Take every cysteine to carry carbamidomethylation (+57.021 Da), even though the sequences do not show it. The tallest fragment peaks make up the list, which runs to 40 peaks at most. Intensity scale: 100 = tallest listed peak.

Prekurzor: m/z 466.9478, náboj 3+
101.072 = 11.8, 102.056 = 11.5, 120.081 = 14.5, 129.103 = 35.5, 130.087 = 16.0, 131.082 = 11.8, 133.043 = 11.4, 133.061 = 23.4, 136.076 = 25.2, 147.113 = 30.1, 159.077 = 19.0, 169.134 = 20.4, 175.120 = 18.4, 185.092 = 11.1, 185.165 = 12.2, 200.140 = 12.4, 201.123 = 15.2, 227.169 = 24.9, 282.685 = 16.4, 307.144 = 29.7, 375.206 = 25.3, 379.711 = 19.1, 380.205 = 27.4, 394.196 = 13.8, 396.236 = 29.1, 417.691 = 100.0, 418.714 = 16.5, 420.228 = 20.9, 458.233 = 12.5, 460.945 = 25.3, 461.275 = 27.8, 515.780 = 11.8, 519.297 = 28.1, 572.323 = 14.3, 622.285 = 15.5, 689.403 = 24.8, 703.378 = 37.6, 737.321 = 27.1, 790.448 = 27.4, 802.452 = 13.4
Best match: RKPVQTGIVLCK
Confidence: 0.99
PTMs: only the fixed ones | Molecular formula: C61H111N19O16S | Share of listed intensity explained: 32% | Cleavages seen: 6 of 11 | Source protein: Nuclear polyadenylated RNA-binding protein NAB2 (NAB2, P32505) | Residues: 330-341 | Species: Saccharomyces cerevisiae | Measured neutral mass: 1397.822 Da
Peak annotations:
* 101.072 = imm. Q
* 129.103 = y1-H2O
* 130.087 = y1-NH3
* 133.043 = imm. C(cam)
* 147.113 = y1
* 307.144 = y2
* 420.228 = y3
* 460.945 = parent-H2O³⁺
* 461.275 = parent-NH3³⁺
* 519.297 = y4
* 689.403 = y6
* 790.448 = y7

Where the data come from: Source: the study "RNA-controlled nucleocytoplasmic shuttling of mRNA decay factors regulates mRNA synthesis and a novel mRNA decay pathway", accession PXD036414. The sample under study is from Saccharomyces cerevisiae. Recorded for this sample: treatment: anti-FLAG pull-down (bait Xrn1-FLAG); extract: SDS-PAGE in-gel tryptic digest. The digestion used trypsin. Fragment spectra were generated by HCD and measured on Q Exactive.